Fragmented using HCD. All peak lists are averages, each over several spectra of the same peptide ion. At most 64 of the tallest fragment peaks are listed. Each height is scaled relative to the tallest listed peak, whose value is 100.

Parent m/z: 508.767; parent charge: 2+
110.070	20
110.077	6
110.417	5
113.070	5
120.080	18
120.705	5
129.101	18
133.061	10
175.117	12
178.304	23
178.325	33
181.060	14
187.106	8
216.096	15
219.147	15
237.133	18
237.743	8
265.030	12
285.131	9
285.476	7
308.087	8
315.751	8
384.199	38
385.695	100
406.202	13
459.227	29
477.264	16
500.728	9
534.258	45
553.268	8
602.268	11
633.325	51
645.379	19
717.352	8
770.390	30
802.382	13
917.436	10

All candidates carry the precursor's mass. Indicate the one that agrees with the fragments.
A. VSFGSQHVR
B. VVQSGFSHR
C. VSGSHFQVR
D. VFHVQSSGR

Candidate D, VFHVQSSGR. Per candidate, the matched b and y ions number 4 for A, 3 for B, 4 for C and 8 for D.

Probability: 0.99
Fragment assignments:
H immonium	110.070
F immonium	120.080
y1	175.117
internal QS	216.096
a2	219.147
internal HV	237.133
internal FH	285.131
b3	384.199
y7^2	385.695
y4	406.202
y8^2	459.227
y5	534.258
y6	633.325
y7	770.390